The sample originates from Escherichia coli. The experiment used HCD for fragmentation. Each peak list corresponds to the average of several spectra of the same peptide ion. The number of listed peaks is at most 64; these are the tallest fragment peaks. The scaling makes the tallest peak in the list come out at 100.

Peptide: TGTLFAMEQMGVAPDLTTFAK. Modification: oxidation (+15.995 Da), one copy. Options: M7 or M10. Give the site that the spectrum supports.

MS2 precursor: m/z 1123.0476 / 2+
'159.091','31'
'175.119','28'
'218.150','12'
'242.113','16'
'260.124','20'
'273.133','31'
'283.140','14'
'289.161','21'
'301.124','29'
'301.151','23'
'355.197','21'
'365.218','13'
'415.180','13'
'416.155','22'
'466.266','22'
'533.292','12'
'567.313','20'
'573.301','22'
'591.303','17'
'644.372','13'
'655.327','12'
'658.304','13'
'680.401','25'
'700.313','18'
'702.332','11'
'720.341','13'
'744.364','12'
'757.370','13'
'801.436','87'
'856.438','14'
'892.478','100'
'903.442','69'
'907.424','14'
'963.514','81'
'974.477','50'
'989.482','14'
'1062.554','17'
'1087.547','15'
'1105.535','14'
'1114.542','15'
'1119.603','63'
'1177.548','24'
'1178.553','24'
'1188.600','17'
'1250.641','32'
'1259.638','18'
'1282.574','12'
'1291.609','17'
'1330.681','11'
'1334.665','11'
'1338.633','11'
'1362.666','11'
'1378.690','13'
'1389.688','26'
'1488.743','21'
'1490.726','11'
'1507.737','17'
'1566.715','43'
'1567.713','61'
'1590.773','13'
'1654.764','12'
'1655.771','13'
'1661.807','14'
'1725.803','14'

Position of the modification: M7. Written out: TGTLFAM[+15.9949]EQMGVAPDLTTFAK. ion(s): y12 at 1250.641, y13 at 1378.690 and y14 at 1507.737 | fits: M7 | does not fit: M10.

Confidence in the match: high, 99%
Assigned peaks: 218.150: y2, 242.113: b3-H2O, 260.124: b3, 355.197: b4-H2O, 365.218: y3, 466.266: y4, 567.313: y5, 573.301: b6-H2O, 591.303: b6, 680.401: y6, 720.341: b7-H2O, 892.478: y8, 963.514: y9, 1114.542: precursor-NH3++, 1119.603: y11, 1250.641: y12, 1282.574: b12, 1378.690: y13, 1490.726: y14-NH3, 1507.737: y14, 1590.773: y15-CH4SO, 1654.764: y15, 1655.771: y15 13C, 1661.807: y16-CH4SO, 1725.803: y16